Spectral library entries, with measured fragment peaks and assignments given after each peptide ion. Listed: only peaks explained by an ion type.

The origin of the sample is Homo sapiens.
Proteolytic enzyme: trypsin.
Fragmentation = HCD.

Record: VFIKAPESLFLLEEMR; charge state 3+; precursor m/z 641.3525
m/z=102.055; relInt=11; ann=imm. E | m/z=104.053; relInt=15; ann=imm. M | m/z=120.081; relInt=1000; ann=imm. F | m/z=158.092; relInt=12; ann=y1-NH3+ | m/z=173.128; relInt=21; ann=int. SL-CO
m/z=175.119; relInt=130; ann=y1+ | m/z=199.180; relInt=56; ann=int. LL-CO | m/z=201.124; relInt=16; ann=int. SL | m/z=219.149; relInt=189; ann=a2+ | m/z=227.104; relInt=34; ann=int. PE
m/z=227.176; relInt=20; ann=int. LL | m/z=233.164; relInt=144; ann=int. FI-CO | m/z=242.186; relInt=21; ann=int. IK | m/z=247.144; relInt=159; ann=b2+ | m/z=261.159; relInt=105; ann=int. FI
m/z=289.132; relInt=21; ann=y2-NH3+ | m/z=306.158; relInt=216; ann=y2+ | m/z=313.224; relInt=15; ann=int. IKA | m/z=314.136; relInt=13; ann=int. PES | m/z=339.169; relInt=14; ann=y5++
m/z=360.227; relInt=22; ann=b3+ | m/z=372.177; relInt=13; ann=int. LEE | m/z=417.190; relInt=11; ann=y3-H2O+ | m/z=427.217; relInt=20; ann=int. PESL | m/z=427.740; relInt=16; ann=b8-H2O++
m/z=435.201; relInt=185; ann=y3+ | m/z=484.283; relInt=18; ann=b9-H2O++ | m/z=493.284; relInt=15; ann=b9++ | m/z=546.232; relInt=20; ann=y4-H2O+ | m/z=559.361; relInt=83; ann=b5+
m/z=564.244; relInt=536; ann=y4+ | m/z=566.821; relInt=17; ann=b10++ | m/z=574.289; relInt=16; ann=int. PESLF | m/z=677.327; relInt=798; ann=y5+ | m/z=773.409; relInt=68; ann=y13-NH3++
m/z=785.448; relInt=20; ann=b7+ | m/z=790.413; relInt=471; ann=y6+ | m/z=854.470; relInt=86; ann=b8-H2O+ | m/z=872.489; relInt=195; ann=b8+ | m/z=937.483; relInt=245; ann=y7+
m/z=967.562; relInt=48; ann=b9-H2O+ | m/z=985.572; relInt=323; ann=b9+ | m/z=1050.557; relInt=17; ann=y8+ | m/z=1132.638; relInt=128; ann=b10+ | m/z=1245.701; relInt=39; ann=b11+
Confidence: high

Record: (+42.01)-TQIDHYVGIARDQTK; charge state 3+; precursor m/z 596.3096
m/z=110.071; relInt=346; ann=imm. H | m/z=116.070; relInt=426; ann=a1+ | m/z=129.102; relInt=369; ann=y1-H2O+ | m/z=130.086; relInt=241; ann=y1-NH3+ | m/z=136.075; relInt=299; ann=imm. Y
m/z=147.113; relInt=379; ann=y1+ | m/z=225.096; relInt=69; ann=int. DH-CO | m/z=244.128; relInt=176; ann=a2+ | m/z=248.160; relInt=167; ann=y2+ | m/z=253.093; relInt=276; ann=int. DH
m/z=254.113; relInt=920; ann=b2-H2O+ | m/z=272.125; relInt=309; ann=b2+ | m/z=301.129; relInt=69; ann=int. HY | m/z=359.192; relInt=114; ann=y3-NH3+ | m/z=366.175; relInt=225; ann=int. IDH
m/z=376.221; relInt=50; ann=y3+ | m/z=416.155; relInt=135; ann=int. DHY | m/z=468.241; relInt=64; ann=y12+++ | m/z=501.244; relInt=97; ann=int. RDQT | m/z=529.243; relInt=126; ann=int. IDHY
m/z=575.815; relInt=186; ann=y10++ | m/z=590.305; relInt=743; ann=parent-H2O+++ | m/z=619.289; relInt=67; ann=b5-H2O+ | m/z=637.298; relInt=103; ann=b5+ | m/z=644.343; relInt=361; ann=y11++
m/z=701.854; relInt=614; ann=y12++ | m/z=718.387; relInt=174; ann=y6+ | m/z=749.892; relInt=229; ann=y13-NH3++ | m/z=758.397; relInt=1000; ann=y13++ | m/z=800.361; relInt=90; ann=b6+
m/z=813.919; relInt=221; ann=y14-NH3++ | m/z=820.900; relInt=121; ann=b14++ | m/z=822.428; relInt=160; ann=y14++ | m/z=888.487; relInt=515; ann=y8+ | m/z=987.561; relInt=331; ann=y9+
m/z=1150.618; relInt=204; ann=y10+
Confidence: high